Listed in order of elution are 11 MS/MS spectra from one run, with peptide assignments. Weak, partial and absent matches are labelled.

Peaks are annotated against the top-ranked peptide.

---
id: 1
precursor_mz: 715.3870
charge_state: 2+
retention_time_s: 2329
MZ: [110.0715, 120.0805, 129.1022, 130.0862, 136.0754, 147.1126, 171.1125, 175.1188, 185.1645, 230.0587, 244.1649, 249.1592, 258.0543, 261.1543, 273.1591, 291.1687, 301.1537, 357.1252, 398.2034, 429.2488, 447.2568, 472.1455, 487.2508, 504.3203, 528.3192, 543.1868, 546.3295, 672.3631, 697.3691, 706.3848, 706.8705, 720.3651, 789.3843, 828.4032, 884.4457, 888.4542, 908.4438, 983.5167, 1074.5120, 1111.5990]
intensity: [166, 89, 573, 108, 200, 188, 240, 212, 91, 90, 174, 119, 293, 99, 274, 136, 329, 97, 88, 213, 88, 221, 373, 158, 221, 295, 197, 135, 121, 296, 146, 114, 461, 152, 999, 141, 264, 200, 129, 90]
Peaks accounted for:
* 147.11 = y1 +K
* 261.15 = y2 +N
* 487.25 = y4 +PE
* 672.36 = y6 +GK
* 884.45 = y8 +PD
* 983.52 = y9 +V
* 1111.60 = y10 +K
* 447.26 = b3 +(+42.01)-LYK
* 546.33 = b4 +V
* 129.10 = y1-H2O
* 130.09 = y1-NH3
* 301.15 = b2-H2O
* 429.25 = b3-H2O
* 528.32 = b4-H2O
* 291.17 = a2
* 706.38 = prec-H2O 2+
* 706.87 = prec-NH3 2+
* 398.20 = int(PDGK)
* 136.08 = imm. Y
Leading candidate: (+42.01)-LYKVPDGKPENK
Chance of being right: 70%

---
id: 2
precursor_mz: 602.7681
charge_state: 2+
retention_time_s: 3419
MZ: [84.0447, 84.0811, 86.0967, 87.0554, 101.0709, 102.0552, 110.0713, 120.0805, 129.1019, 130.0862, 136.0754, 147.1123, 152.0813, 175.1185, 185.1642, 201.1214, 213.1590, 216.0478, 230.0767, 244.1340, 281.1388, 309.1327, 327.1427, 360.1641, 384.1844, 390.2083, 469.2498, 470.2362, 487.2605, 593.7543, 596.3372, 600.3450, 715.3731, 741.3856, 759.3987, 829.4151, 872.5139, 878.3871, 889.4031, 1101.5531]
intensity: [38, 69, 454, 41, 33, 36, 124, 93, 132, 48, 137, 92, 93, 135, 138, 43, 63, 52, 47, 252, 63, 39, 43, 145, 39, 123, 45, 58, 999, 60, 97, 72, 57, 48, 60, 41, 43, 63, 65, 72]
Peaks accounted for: no assignments
Leading candidate: no peptide assigned

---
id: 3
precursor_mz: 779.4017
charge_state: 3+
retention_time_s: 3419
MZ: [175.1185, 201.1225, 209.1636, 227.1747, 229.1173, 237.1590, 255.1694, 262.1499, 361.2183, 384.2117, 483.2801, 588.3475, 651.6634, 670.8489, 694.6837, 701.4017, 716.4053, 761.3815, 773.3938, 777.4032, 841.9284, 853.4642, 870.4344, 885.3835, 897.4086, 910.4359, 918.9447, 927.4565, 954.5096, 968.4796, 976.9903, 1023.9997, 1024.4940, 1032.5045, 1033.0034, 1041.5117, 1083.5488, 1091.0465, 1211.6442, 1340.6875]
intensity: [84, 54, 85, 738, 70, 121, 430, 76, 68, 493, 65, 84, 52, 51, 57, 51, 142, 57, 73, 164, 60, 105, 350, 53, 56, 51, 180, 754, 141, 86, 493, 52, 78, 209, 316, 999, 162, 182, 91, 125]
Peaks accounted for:
* 175.12 = y1 +R
* 262.15 = y2 +S
* 361.22 = y3 +V
* 588.35 = y5 +QV
* 716.41 = y6 +Q
* 853.46 = y7 +H
* 954.51 = y8 +T
* 1083.55 = y9 +E
* 1211.64 = y10 +K
* 1340.69 = y11 +E
* 670.85 = y11 2+
* 777.40 = y13 2+ +NV
* 841.93 = y14 2+ +E
* 870.43 = y15 2+ +G
* 927.46 = y16 2+ +N
* 976.99 = y17 2+ +V
* 651.66 = y17 3+
* 1041.51 = y18 2+ +E
* 1091.05 = y19 2+ +V
* 255.17 = b2 +(+42.01)-LV
* 384.21 = b3 +E
* 483.28 = b4 +V
* 918.94 = y16-NH3 2+
* 968.48 = y17-NH3 2+
* 1032.50 = y18-H2O 2+
* 1033.00 = y18-NH3 2+
* 237.16 = b2-H2O
* 227.17 = a2
* 773.39 = prec-H2O 3+
* 201.12 = int(VE-CO)
* 229.12 = int(VE)
Leading candidate: (+42.01)-LVEVNGENVEKETHQQVVSR
Chance of being right: 85%
Error: +2.8 ppm | Residues the ladder does not order: N8-V9, Q16-V17

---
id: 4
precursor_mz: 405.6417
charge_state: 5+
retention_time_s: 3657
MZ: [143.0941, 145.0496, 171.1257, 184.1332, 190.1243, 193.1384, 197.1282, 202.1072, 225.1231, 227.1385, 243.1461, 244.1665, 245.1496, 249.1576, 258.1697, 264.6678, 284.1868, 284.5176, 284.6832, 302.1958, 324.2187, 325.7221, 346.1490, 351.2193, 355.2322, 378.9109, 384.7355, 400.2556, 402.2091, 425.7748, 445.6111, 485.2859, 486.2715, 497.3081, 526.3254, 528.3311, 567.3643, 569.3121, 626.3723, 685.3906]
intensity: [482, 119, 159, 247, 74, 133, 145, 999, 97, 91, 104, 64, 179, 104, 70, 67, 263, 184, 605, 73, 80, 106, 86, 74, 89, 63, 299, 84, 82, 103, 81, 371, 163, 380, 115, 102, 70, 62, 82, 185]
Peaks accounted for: no assignments
Leading candidate: unidentified

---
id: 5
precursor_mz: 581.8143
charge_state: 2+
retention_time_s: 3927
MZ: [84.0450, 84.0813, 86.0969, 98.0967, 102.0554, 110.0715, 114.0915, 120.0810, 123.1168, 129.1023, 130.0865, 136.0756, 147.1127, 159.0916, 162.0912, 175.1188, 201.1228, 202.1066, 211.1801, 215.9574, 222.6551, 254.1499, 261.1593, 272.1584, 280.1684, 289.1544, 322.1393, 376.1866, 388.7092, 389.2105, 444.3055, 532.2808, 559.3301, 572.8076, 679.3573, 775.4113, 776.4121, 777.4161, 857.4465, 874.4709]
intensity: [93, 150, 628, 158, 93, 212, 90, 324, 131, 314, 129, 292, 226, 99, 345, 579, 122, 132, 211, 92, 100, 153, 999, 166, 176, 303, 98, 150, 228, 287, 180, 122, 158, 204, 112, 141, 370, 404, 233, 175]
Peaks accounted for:
* 175.12 = y1 +R
* 444.31 = y3 +IR
* 559.33 = y4 +D
* 280.17 = y4 2+
* 874.47 = y7 +SLD
* 289.15 = b2 +(+26.02)-VY
* 376.19 = b3 +S
* 857.45 = y7-NH3
* 98.10 = a1
* 261.16 = a2
* 572.81 = prec-H2O 2+
* 201.12 = int(SL)
* 86.10 = imm. L/I
* 136.08 = imm. Y
Leading candidate: (+26.02)-VYSLDDIRR
Chance of being right: 55%

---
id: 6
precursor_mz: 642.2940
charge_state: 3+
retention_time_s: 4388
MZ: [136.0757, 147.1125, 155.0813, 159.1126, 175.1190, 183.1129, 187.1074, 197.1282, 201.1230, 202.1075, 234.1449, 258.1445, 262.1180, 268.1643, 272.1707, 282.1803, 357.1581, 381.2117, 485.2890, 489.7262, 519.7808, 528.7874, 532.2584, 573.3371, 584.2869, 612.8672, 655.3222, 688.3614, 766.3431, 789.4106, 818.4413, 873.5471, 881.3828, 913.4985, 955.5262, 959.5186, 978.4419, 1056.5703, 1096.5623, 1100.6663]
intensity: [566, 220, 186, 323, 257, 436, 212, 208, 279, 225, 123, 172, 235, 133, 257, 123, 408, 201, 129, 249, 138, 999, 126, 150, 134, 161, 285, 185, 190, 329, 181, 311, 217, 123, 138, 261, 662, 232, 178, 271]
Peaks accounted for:
* 175.12 = y1 +R
* 532.26 = y4 +GHY
* 881.38 = y7 +DSF
* 978.44 = y8 +P
* 489.73 = y8 2+
* 197.13 = b2 +(+26.02)-LG
* 357.16 = b3 +C(+57.02)
* 584.29 = b5 +IN
* 655.32 = b6 +A
* 136.08 = imm. Y
Leading candidate: (+26.02)-LGC(+57.02)INAEYPDSFGHYR
Chance of being right: 90%
Error: +1.4 ppm | Residues the ladder does not order: L1-G2, I4-N5, E7-Y8, D10-F12, G13-Y15

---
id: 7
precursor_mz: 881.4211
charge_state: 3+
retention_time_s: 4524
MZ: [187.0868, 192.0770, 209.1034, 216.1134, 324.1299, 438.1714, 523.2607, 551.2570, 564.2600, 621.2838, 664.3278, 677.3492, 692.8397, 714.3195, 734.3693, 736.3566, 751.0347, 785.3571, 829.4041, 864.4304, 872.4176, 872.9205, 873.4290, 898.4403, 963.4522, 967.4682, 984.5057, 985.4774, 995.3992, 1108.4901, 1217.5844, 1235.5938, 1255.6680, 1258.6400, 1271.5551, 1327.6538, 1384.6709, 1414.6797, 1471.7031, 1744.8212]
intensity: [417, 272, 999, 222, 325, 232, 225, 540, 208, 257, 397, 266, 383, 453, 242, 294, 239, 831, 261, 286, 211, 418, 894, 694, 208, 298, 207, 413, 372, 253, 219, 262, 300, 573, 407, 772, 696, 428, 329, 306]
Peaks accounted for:
* 621.28 = y6
* 734.37 = y7 +L
* 984.51 = y9 +HL
* 1384.67 = y13
* 692.84 = y13 2+
* 1471.70 = y14 +S
* 736.36 = y14 2+
* 829.40 = y15 2+ +W
* 1744.82 = y16 +S
* 872.92 = y16 2+
* 1217.58 = y23 2+
* 209.10 = b2 +AH
* 324.13 = b3 +D
* 438.17 = b5 +GG
* 551.26 = b6 +I
* 714.32 = b7 +Y
* 785.36 = b8 +A
* 898.44 = b9 +I
* 985.48 = b10 +S
* 967.47 = b10-H2O
* 523.26 = a6
Leading candidate: AHDGGIYAISWSPDSTHLLSASGD(+57.02)K
Chance of being right: 40%
Also possible: AHDGGIYAISWSPDSTH(+57.02)LLSASGDK (25%)
Positional isomers that this scan does not fully resolve.

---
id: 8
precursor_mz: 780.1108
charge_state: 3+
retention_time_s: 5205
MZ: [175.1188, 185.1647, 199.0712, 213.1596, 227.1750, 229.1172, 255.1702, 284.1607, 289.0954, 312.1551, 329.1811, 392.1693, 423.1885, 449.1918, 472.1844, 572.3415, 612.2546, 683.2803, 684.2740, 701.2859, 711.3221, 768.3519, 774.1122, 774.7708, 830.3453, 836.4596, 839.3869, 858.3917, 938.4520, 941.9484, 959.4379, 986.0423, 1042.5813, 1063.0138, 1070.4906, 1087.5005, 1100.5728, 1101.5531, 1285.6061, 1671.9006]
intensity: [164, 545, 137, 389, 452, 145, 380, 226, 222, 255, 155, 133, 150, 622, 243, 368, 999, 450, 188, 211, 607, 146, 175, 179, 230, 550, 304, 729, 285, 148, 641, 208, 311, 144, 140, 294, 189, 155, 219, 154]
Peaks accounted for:
* 572.34 = y5
* 1100.57 = y9
* 1671.90 = y14
* 836.46 = y14 2+
* 986.04 = y17 2+ +NGK
* 1042.58 = y18 2+ +I
* 255.17 = b2 +(+42.01)-LV
* 227.18 = a2
* 774.11 = prec-H2O 3+
* 329.18 = int(TNI)
Leading candidate: (+42.01)-LVINGKPITIFQERDPTNIK
Chance of being right: 40%

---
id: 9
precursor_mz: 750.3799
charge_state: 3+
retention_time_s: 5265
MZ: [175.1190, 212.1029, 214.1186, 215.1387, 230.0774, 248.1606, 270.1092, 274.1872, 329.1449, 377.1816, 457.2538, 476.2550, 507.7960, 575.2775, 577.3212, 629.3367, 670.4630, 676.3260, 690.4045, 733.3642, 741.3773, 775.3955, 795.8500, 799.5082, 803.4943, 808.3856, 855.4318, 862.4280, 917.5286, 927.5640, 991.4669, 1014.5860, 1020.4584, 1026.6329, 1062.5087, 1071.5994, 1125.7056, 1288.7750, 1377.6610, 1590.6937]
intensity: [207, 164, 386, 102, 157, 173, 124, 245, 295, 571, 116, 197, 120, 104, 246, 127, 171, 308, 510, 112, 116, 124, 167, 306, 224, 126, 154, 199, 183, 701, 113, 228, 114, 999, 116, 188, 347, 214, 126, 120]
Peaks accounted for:
* 248.16 = y2 +TK
* 577.32 = y5 +TDI
* 690.40 = y6 +L
* 803.49 = y7 +I
* 917.53 = y8 +N
* 1014.59 = y9 +P
* 507.80 = y9 2+
* 1071.60 = y10 +G
* 808.39 = b6
* 1020.46 = b8 +PD
* 741.38 = y15-NH3 2+
* 214.12 = b3-NH3 2+
* 270.11 = int(GPD)
Leading candidate: KIW(+15.99)C(+57.02)FGPDGTGPNILTDITK
Chance of being right: 35%

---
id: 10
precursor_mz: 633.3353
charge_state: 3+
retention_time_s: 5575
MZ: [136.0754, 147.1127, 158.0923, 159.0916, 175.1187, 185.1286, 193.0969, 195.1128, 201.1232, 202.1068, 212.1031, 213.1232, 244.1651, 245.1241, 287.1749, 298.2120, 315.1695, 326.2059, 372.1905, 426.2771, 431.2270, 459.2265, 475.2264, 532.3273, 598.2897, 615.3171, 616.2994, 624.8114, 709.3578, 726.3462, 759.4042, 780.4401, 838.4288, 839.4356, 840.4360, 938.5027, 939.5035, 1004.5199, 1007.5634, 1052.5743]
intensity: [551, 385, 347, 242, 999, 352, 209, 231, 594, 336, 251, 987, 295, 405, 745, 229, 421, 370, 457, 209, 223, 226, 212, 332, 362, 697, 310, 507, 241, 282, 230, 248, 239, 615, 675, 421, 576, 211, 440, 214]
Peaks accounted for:
* 175.12 = y1 +R
* 532.33 = y4 +PFL
* 780.44 = y6 +FT
* 1007.56 = y9 +GGI
* 212.10 = b2 +NP
* 158.09 = y1-NH3
* 624.81 = b12-NH3 2+
Leading candidate: NPGLVLC(+57.02)HGGIFTPFLR
Chance of being right: 65%

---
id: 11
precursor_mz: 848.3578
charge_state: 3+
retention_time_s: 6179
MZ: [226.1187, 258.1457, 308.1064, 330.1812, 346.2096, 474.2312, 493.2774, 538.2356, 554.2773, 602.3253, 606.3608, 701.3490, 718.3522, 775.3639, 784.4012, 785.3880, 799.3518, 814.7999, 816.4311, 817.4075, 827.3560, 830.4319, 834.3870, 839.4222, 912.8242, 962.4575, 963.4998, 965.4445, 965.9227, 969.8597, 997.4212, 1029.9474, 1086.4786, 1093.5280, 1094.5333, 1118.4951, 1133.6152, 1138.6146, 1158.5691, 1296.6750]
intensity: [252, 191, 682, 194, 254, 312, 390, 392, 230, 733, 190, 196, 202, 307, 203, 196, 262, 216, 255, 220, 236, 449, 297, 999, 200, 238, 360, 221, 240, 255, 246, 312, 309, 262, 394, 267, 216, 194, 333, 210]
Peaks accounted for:
* 346.21 = y3 +AQK
* 493.28 = y4 +F
* 606.36 = y5 +I
* 1133.62 = y10
* 997.42 = y18 2+
* 1118.50 = y20 2+ +LE
* 308.11 = b2 +FC(+57.02)
* 258.15 = y2-NH3
Leading candidate: FC(+57.02)LEGM(+15.99)EESGSEGLDELIFAQK plus a calcium ion in place of two protons (+37.947 Da), site not determined
Chance of being right: 40%

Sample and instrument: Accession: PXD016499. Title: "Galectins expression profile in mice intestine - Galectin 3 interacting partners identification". The sample under study is from Mus musculus. Conditions of this sample: strain: C57BL/6; material: jejunum enterocytes. Peptides were produced with trypsin as the protease. Acquired with HCD fragmentation.